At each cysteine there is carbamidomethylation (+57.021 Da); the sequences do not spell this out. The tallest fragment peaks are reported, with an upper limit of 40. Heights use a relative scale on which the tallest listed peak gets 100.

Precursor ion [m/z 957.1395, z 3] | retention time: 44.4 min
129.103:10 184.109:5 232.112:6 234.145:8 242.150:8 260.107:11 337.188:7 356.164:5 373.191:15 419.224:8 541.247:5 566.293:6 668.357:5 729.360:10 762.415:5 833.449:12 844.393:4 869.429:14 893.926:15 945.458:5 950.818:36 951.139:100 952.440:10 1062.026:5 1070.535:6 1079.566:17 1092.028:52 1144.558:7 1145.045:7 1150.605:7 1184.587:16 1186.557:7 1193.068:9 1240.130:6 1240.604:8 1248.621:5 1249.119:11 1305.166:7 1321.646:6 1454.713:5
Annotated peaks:
234.15 y2 +SK
419.22 y4 +GQ
566.29 y5 +F
729.36 y6 +Y
844.39 y7 +D
893.93 y15++
1092.03 y19++
1184.59 y21++ +GK
1248.62 y22++ +Q
1305.17 y23++ +L
260.11 b2 +QM
373.19 b3 +L
1070.54 b19++
129.10 y1-H2O
356.16 b3-NH3
541.25 b5-NH3
668.36 b6-H2O
1062.03 b19-NH3++
232.11 a2
951.14 prec-NH3+++
242.15 internal LQ
1249.12 y22++ isotope
Sequence: QMLQGKPLADTMRPDTLQDYFGQSK with an M+1 precursor
Confidence in the match: 90%
Other contenders: -
Species: Homo sapiens
Neutral mass: 2868.397 Da (M+1 peak)
Stretches of unproven order: Q1-M2, G5-K6, P7-D10, T11-Q18, G22-Q23, S24-K25

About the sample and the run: Sample origin: Homo sapiens. Proteolysis was carried out with trypsin. Ions fragmented via HCD.